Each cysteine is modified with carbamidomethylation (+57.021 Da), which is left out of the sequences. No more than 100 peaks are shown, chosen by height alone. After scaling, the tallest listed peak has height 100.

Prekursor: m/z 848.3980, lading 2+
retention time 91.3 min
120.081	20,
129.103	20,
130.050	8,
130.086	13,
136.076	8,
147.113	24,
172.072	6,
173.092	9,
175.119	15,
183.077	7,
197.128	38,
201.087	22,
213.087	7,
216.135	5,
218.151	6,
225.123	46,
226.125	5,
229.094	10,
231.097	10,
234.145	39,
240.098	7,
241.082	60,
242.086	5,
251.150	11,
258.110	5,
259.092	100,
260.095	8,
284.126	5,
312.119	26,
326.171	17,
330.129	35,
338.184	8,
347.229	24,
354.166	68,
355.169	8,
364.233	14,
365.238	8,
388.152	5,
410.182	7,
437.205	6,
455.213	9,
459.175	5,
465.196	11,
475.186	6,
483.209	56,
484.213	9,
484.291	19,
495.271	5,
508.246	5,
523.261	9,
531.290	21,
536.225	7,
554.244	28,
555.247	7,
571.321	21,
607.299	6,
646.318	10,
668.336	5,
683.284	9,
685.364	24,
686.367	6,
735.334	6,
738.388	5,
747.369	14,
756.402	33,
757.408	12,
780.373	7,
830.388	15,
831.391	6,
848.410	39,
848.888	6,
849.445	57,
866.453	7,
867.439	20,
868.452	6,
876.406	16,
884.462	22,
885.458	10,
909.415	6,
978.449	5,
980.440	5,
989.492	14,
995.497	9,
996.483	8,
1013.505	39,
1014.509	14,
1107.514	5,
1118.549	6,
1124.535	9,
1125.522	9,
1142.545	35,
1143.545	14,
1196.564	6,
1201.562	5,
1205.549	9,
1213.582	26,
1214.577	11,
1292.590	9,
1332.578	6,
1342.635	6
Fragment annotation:
- y1 +K, 147.113
- y2 +S, 234.145
- y3 +L, 347.229
- y4 +H, 484.291
- y5 +S, 571.321
- y6 +N, 685.364
- y7 +A, 756.402
- y8 +Q, 884.462
- y9 +E, 1013.505
- y10 +E, 1142.545
- y11 +A, 1213.582
- y11^2+, 607.299
- y12 +E, 1342.635
- b2 +(-17.03)-QL, 225.123
- b3 +E, 354.166
- b4 +E, 483.209
- b5 +A, 554.244
- b6 +E, 683.284
- y1-H2O, 129.103
- y1-NH3, 130.086
- y2-H2O, 216.135
- y6-NH3, 668.336
- y7-H2O, 738.388
- y8-H2O, 866.453
- y8-NH3, 867.439
- y9-H2O, 995.497
- y9-NH3, 996.483
- y10-H2O, 1124.535
- y10-NH3, 1125.522
- y11-NH3, 1196.564
- b4-H2O, 465.196
- a2, 197.128
- a3, 326.171
- a4, 455.213
- internal-EA-CO, 173.092
- internal-EA-H2O, 183.077
- internal-EA, 201.087
- internal-EE-CO, 231.097
- internal-EQ-H2O, 240.098
- internal-EE-H2O, 241.082
- internal-HL, 251.150
- internal-EQ, 258.110
- internal-EE, 259.092
- internal-EEA-H2O, 312.119
- internal-EEA, 330.129
- internal-SHL, 338.184
- internal-ANSH, 410.182
- internal-EEAE, 459.175
- b2 13C, 226.125
- internal-EE-H2O 13C, 242.086
- internal-EE 13C, 260.095
- b3 13C, 355.169
- b4 13C, 484.213
- b5 13C, 555.247
- y6 13C, 686.367
- y7 13C, 757.408
- y8 13C, 885.458
- y9 13C, 1014.509
- y10 13C, 1143.545
- y11 13C, 1214.577
First choice: (-17.03)-QLEEAEEQANSHLSK
Probability: 99%
Modified residues: cyclisation to pyroglutamate on the N-terminus
Chemical formula: C70H110N20O29
Calculated mass: 1694.7748 Da
Matched intensity: 73%
Protein match: Myosin-2 (myo-2, P12845)
Location: 1897-1911
Stretches of unproven order: Q1-L2

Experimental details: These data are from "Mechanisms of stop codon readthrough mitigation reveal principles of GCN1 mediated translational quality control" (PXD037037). The study's record names Caenorhabditis elegans and Homo sapiens. Digested with trypsin. Data were collected with HCD fragmentation on Q Exactive HF.